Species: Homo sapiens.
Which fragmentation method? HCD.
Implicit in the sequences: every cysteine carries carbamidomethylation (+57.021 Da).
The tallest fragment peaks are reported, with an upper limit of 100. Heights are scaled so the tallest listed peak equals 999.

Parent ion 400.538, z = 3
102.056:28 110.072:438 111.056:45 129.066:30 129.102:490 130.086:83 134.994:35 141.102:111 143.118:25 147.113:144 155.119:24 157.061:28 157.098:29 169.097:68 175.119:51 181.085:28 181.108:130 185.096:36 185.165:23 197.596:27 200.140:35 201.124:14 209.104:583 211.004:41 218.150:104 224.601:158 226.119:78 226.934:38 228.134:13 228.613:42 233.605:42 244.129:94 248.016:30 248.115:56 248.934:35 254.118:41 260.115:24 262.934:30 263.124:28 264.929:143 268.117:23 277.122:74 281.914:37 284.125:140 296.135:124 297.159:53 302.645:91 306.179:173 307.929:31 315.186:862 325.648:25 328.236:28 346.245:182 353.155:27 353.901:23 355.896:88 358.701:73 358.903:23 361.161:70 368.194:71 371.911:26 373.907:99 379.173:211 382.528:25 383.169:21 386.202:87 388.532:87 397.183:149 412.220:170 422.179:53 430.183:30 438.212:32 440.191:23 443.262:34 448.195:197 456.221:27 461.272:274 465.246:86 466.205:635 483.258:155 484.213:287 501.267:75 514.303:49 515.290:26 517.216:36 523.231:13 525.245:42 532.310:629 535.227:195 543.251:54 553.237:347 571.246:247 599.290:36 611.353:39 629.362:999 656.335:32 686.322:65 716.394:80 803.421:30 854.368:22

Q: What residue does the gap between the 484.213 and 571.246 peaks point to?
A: gap=87.033; residue=serine (S); residue mass=87.032

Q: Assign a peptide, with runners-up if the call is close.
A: HASTSSPADKAK
Estimated confidence: 99%

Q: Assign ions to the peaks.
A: y(6) 629.362, y(6)^2 315.186, b(5)-H2O 466.205, y(5) 532.310, b(2) 209.104, y(1)-H2O 129.102, imm H 110.072, b(6)-H2O 553.237, b(5) 484.213, y(4) 461.272, b(6) 571.246, b(4)-H2O 379.173, y(3) 346.245, y(6)-H2O^2 306.179, int(PADK) 412.220, int(PADKA) 483.258, b(4) 397.183, y(1) 147.113, int(PAD) 284.125, a(2) 181.108, b(3) 296.135, int(PA-CO) 141.102, y(2) 218.150, int(DK) 244.129, int(ADKA) 386.202, y(1)-NH3 130.086, y(7) 716.394, b(6)-H2O^2 277.122, y(7)^2 358.701, int(PA) 169.097, a(6) 543.251, y(5)-H2O 514.303, b(5)-H2O^2 233.605, y(6)-H2O 611.353, y(2)-H2O 200.140, y(4)-H2O 443.262, y(8) 803.421, y(3)-H2O 328.236, a(5) 456.221, b(7)-H2O^2 325.648, b(9) 854.368, y(2)-NH3 201.124

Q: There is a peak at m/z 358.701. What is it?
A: The signal at m/z 358.701 corresponds to y(7)^2, namely the last 7 residues (SPADKAK), charge 2+.

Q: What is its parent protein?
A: E3 ubiquitin-protein ligase UBR4 (UBR4, Q5T4S7), residues 1758 to 1769.